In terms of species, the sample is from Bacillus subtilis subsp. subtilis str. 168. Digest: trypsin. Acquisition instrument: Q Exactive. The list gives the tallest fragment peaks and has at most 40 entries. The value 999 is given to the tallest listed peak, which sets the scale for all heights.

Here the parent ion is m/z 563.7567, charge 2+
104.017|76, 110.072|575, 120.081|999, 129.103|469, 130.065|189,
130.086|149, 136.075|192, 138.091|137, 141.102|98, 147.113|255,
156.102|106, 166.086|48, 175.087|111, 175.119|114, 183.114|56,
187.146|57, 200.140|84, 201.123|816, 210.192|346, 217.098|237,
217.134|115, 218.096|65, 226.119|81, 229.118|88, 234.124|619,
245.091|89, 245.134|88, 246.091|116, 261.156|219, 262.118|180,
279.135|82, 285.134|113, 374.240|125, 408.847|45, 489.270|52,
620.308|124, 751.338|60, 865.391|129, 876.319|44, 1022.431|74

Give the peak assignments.
120.08: imm(F)
129.10: y1-18
130.09: y1-17
147.11: y1
201.12: internal DL-28
218.10: internal NM-28
229.12: internal DL
234.12: a2
245.09: b2-17
245.13: y4^2+
246.09: internal NM
261.16: y2
262.12: b2
374.24: y3
489.27: y4
620.31: y5
865.39: y7

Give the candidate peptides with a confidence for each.
NFNMMDLNK
Posterior probability: 0.99
Alternative assignments: -

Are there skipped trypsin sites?
Count: 0.

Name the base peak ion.
The identity of the m/z 120.081 peak is imm(F): the immonium ion of phenylalanine.

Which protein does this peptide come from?
ATP-dependent helicase/nuclease subunit A (addA, P23478), residues 812 to 820.

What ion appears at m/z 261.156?
Identity of m/z 261.156: y2 - the last 2 residues (NK), charge 1+.